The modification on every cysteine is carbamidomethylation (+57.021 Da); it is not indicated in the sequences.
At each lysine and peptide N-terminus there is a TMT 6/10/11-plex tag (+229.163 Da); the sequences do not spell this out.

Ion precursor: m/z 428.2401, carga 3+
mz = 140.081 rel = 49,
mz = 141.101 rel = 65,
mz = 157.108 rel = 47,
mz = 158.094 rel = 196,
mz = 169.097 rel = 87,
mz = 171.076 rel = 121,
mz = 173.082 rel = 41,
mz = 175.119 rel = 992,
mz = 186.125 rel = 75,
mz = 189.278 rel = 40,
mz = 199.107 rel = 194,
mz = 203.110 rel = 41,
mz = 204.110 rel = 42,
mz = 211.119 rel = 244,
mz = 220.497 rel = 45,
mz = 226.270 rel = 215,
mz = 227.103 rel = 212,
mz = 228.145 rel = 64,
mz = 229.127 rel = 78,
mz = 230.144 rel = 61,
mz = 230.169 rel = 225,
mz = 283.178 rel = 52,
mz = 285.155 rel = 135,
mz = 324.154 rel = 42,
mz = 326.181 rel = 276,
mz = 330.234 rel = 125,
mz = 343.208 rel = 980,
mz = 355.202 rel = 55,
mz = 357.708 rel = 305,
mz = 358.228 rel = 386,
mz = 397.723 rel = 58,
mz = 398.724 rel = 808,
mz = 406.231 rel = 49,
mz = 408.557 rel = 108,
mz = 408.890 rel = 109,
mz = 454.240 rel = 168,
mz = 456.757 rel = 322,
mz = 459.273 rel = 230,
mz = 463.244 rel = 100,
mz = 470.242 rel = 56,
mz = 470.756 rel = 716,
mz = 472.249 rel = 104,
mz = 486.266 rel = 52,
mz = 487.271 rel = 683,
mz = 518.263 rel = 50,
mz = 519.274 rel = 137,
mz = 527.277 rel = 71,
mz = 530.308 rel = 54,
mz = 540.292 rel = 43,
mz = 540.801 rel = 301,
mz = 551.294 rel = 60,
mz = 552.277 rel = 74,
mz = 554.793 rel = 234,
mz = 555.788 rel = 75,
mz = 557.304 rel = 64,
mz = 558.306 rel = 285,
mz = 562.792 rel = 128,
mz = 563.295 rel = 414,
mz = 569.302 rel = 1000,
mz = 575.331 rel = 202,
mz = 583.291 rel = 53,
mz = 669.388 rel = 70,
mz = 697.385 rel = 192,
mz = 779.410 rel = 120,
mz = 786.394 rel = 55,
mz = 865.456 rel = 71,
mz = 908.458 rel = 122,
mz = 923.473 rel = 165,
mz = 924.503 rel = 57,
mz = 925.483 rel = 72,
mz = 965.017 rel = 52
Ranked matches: {"QEARPEPAR": "99%"}
Modified residues: only the fixed ones; Molecular formula: C51[13C]4H92N17[15N]O17; Calculated monoisotopic mass: 1281.6992 Da; Precursor mass error: -0.6 ppm; Explained intensity: 74%; From protein: Double-stranded RNA-specific adenosine deaminase (ADAR, P55265)
Assignments: 569.302 y5 | 175.119 y1 | 343.208 y3 | 398.724 y7^2+ | 470.756 b6^2+ | 487.271 b2 | 358.228 b1 | 357.708 b4^2+ | 558.306 b3 | 326.181 y3-17 | 554.793 b8^2+ | 459.273 a2 | 230.169 intact tag | 227.103 int PE | 158.094 y1-17 | 199.107 int PE-28 | 697.385 b4-17 | 454.240 y4-18 | 923.473 b6-17 | 285.155 y5^2+ | 330.234 a1 | 908.458 y8-17 | 779.410 y7-17 | 472.249 y4 | 463.244 y8^2+ | 169.097 int PA | 229.127 y2-17 | 552.277 y5-17 | 925.483 y8 | 141.101 int PA-28 | 228.145 y2-18 | 551.294 y5-18 | 397.723 b5-17^2+ | 470.242 b2-17 | 530.308 a3 | 406.231 b5^2+ | 157.108 y1-18 | 540.292 b3-18 | 324.154 int PEP

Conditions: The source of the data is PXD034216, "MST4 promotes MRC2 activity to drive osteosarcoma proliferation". The material is from Homo sapiens. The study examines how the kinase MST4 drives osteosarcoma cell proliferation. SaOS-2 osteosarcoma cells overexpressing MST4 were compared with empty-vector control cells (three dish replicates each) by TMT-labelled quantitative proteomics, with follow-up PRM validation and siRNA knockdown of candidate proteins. Experimental condition: strain: SaOS-2; material: osteosarcoma cells; tmt mix: MST4 overexpression and empty vector control, three replicates each. The protease here was trypsin. The peptide ions were fragmented by HCD; the mass spectrometer was Orbitrap Fusion.